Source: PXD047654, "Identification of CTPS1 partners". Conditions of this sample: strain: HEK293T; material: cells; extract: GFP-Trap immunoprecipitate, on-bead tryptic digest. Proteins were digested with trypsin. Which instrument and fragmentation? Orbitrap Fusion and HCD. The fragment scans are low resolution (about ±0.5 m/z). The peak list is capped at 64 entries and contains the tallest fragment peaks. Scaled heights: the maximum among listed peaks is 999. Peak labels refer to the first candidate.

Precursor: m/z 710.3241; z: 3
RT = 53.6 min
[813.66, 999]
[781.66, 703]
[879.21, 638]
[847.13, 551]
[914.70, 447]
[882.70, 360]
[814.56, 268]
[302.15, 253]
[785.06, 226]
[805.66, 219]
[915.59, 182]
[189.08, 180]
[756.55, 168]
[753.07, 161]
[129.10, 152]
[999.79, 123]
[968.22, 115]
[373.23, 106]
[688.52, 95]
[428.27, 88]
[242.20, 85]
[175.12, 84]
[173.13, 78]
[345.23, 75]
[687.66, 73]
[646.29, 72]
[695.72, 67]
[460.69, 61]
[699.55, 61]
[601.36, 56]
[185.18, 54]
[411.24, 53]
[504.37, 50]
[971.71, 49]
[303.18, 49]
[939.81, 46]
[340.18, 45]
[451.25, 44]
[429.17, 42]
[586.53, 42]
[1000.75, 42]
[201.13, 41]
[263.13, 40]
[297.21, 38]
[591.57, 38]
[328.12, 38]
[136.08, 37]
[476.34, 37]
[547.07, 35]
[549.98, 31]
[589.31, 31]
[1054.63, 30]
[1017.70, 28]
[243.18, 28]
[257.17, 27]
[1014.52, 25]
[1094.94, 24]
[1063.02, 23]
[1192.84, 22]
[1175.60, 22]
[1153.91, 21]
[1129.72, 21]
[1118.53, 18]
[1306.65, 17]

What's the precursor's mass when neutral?
Neutral mass = 3 × (m/z − 1.00728) = 2127.950 Da.

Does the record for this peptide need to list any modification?
Yes, specifically oxidation on M19.

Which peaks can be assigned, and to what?
y1+ +R at 175.12, y3+ +M[+15.9949]E at 451.25, y12++ at 699.55, y14++ +GG at 756.55, y15++ +G at 785.06, y16++ +G at 813.66, y17++ +M at 879.21, y18++ +A at 914.70, y20++ +GL at 999.79, b2+ +MG at 189.08, b3+ +L at 302.15, b4+ +A at 373.23, b5+ +M at 504.37, a4+ at 345.23

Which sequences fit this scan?
MGLAMGGGGGASFDRAIEM[+15.9949]ER
Confidence in the match: high, 99%

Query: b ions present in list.
b2, b3, b4 and b5.